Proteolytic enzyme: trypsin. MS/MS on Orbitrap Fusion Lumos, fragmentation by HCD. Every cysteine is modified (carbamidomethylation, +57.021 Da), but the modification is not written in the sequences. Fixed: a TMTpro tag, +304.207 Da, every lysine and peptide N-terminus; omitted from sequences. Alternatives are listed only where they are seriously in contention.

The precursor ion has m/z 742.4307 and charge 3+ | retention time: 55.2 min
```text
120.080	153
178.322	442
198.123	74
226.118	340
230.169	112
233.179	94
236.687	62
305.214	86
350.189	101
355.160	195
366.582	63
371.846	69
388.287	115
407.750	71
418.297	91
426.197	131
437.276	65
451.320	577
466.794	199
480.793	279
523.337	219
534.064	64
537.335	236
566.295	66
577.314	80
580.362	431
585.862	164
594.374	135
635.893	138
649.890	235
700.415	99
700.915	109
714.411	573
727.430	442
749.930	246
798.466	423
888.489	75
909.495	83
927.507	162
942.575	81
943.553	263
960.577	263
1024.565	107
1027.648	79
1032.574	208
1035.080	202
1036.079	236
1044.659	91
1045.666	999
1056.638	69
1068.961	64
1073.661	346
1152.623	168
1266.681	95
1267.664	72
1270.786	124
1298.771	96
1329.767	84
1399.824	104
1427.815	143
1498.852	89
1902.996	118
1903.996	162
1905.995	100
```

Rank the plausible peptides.
IRELGSLPQEAFEK, confident

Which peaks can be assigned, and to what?
ion	m/z
imm(F)	120.08
PQ-CO internal	198.12
PQ internal	226.12
tag ion	305.21
PQE internal	355.16
b1	418.30
PQEA internal	426.20
b5^2	437.28
y1	451.32
b6^2	480.79
b7^2	537.34
y2	580.36
b8^2	585.86
b9^2	649.89
b10^2	714.41
y3	727.43
b11^2	749.93
y4	798.47
y5-H2O	909.50
y5	927.51
b6-H2O	942.58
b6-NH3	943.55
b6	960.58
a7	1045.67
b7-NH3	1056.64
b7	1073.66
y7	1152.62
a9	1270.79
b9	1298.77
a10	1399.82
b10	1427.82
b11	1498.85

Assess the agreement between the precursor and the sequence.
The mass error is -0.4 ppm, as the calculated m/z is 742.4310.

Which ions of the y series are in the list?
y1, y2, y3, y4, y5 and y7.

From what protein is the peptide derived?
Structural maintenance of chromosomes protein 3 (SMC3, Q9UQE7), residues 943 to 956.

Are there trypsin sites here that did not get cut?
Cleavage did not occur after R2; the total is 1.